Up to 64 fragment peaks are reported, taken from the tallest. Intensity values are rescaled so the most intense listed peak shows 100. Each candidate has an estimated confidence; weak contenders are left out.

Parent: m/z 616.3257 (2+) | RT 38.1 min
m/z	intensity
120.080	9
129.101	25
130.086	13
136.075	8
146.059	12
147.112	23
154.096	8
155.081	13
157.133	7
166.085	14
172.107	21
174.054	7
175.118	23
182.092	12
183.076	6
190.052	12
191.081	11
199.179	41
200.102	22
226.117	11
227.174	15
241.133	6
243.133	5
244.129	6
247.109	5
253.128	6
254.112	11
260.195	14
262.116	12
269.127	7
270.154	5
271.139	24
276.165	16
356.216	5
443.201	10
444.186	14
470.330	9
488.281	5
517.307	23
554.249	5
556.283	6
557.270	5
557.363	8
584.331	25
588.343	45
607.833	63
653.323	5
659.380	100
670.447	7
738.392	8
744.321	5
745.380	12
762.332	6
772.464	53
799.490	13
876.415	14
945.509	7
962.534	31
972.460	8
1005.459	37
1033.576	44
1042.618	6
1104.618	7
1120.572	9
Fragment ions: 175.118 y1 +R; 488.281 y4 +ALE; 745.380 y6 +QE; 876.415 y7 +M; 1005.459 y8 +E; 227.174 b2 +LI; 356.216 b3 +E; 199.179 a2
Ranking:
1. LIEMQEALER - 0.90
Chemical formula: C52H90N14O18S
Mass error: +7.3 ppm
Intensity explained: 15%
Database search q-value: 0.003
Protein: Liprin-alpha (syd-2, Q21049)
Taxon: Caenorhabditis elegans
Precursor neutral mass: 1230.637 Da

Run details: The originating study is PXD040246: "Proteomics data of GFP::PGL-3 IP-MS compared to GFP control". Taxonomy: Caenorhabditis elegans. Sample conditions: material: embryos; treatment: heat stress (26 °C); extract: GFP-Trap immunoprecipitation. Proteins were subjected to digestion with trypsin. Fragmentation by HCD; spectra measured on Orbitrap Exploris 480.